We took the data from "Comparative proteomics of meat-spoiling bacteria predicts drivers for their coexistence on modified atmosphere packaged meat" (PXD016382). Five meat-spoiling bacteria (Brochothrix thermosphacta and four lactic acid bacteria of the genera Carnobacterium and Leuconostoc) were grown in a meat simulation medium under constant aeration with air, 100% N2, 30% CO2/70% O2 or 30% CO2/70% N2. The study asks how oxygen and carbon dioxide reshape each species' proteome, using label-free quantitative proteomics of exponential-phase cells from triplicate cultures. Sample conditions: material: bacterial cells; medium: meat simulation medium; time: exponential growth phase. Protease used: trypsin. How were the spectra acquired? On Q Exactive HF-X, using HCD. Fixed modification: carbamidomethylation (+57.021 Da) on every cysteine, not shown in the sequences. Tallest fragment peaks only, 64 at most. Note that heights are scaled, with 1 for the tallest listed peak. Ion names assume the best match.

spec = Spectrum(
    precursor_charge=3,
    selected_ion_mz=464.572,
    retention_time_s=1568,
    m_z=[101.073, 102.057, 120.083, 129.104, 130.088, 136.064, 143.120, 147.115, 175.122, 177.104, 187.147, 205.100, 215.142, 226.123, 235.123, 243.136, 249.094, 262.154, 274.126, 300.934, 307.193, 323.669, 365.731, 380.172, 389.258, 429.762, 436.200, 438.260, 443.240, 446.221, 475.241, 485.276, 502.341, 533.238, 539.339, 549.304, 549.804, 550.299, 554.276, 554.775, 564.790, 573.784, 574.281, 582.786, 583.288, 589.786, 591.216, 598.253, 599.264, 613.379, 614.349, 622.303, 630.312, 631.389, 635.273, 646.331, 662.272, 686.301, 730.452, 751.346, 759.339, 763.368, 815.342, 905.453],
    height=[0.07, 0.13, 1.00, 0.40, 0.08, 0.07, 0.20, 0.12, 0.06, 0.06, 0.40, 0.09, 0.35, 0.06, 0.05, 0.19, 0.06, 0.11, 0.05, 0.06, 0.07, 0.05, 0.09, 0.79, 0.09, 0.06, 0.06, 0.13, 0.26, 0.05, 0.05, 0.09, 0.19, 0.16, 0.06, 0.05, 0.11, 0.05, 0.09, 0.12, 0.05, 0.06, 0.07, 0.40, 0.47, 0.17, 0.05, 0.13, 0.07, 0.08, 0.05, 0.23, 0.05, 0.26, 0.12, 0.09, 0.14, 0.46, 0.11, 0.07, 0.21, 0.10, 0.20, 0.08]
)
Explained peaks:
m/z 147.115: y1 +K
m/z 389.258: y3 +NK
m/z 502.341: y4 +L
m/z 631.389: y5 +E
m/z 730.452: y6 +V
m/z 365.731: y6²⁺
m/z 429.762: y8²⁺ +GA
m/z 591.216: b5
m/z 129.104: y1-H2O
m/z 130.088: y1-NH3
m/z 613.379: y5-H2O
m/z 307.193: y5-H2O²⁺
m/z 485.276: y9-H2O²⁺
m/z 549.304: y10-H2O²⁺
m/z 549.804: y10-NH3²⁺
m/z 598.253: b6-CH4SO
m/z 249.094: a2
m/z 443.240: precursor-CH4SO³⁺
m/z 101.073: Imm-Q
m/z 102.057: Imm-E
Call: M(ox)EQEGAVELNKK (prob. 0.90)
Intensity explained: 25%
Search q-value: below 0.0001
Measured neutral mass: 1390.694 Da
Order not fixed by the main ion series: M1-E4, N10-K11
Probable co-eluting peptide: IESYM(ox)NR, 2+, precursor 464.72. Ions: y1 175.122, b2 243.136, y3 436.200, y4 599.264, y5 686.301, y6 815.342